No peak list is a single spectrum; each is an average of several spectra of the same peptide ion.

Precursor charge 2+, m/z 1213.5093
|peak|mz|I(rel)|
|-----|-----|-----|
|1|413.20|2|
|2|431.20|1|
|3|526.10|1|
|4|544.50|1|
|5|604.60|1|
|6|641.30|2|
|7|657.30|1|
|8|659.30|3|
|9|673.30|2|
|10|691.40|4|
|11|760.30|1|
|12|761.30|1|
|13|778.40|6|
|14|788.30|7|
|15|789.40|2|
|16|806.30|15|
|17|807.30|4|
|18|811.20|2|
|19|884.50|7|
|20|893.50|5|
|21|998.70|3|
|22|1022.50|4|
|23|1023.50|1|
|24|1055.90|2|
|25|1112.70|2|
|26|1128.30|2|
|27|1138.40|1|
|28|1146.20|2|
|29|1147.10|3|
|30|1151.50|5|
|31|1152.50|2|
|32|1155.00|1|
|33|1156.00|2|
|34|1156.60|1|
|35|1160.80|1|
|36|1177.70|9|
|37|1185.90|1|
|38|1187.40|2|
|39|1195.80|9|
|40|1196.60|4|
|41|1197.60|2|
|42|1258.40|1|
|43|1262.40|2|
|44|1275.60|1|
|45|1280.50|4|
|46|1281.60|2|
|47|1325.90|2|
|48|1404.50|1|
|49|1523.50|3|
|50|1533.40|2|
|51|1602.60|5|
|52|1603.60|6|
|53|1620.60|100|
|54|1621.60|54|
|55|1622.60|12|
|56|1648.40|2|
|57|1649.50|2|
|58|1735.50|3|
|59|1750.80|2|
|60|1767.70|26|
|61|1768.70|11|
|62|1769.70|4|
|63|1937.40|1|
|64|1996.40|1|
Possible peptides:
  DSLDDLFPNEEEEDSSNDLSR | secure
Modified residues: none | Elemental formula: C98H148N26O46 | Backbone bonds with an ion: 10 of 20 | Species: Rattus norvegicus | Order taken from the database: S2-D4, D5-L6, N9-E10, D14-S15, S16-R21
Peak identities: 641.30 [b6-18], 659.30 [b6], 673.30 [y6-18], 691.40 [y6], 788.30 [b7-18], 789.40 [b7-18+i], 806.30 [b7], 807.30 [b7+i], 811.20 [y14^2], 884.50 [y15^2], 893.50 [y8], 998.70 [y17^2], 1022.50 [y9], 1023.50 [y9+i], 1147.10 [y20-18^2], 1151.50 [y10], 1152.50 [y10+i], 1156.00 [y20^2], 1280.50 [y11], 1281.60 [y11+i], 1523.50 [y13], 1602.60 [y14-18], 1603.60 [y14-17], 1620.60 [y14], 1621.60 [y14+i], 1735.50 [b15], 1767.70 [y15], 1768.70 [y15+i]

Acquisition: The specimen is from Rattus norvegicus. The experiment used CID for fragmentation. The fragment scans are low resolution (about ±0.5 m/z).